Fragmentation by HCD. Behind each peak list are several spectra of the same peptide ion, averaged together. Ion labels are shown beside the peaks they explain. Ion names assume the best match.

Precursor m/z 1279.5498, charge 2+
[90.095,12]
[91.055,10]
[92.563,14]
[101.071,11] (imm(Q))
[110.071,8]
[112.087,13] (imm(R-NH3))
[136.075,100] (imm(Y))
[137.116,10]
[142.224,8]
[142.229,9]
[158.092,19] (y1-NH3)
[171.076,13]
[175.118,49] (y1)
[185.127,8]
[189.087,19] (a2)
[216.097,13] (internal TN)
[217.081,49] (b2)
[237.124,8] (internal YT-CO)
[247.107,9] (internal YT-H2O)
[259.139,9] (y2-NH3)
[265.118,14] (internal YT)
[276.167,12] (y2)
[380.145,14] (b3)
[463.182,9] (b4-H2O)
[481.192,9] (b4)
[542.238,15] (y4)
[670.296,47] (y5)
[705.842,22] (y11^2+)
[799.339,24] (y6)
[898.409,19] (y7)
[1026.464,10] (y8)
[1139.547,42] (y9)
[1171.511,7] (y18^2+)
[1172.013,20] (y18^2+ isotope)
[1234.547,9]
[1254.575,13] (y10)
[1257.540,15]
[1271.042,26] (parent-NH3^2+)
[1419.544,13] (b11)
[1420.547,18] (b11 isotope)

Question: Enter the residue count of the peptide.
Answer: The peptide has 20 residues.

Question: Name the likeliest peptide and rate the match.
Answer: SEYTNYTC[Carbamidomethyl]ERDLQVEQYCTR
Confidence in the match: 0.99

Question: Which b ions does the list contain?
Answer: b2, b3, b4 and b11.

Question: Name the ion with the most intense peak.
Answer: m/z 136.075 is assigned as imm(Y), that is, the immonium ion of tyrosine.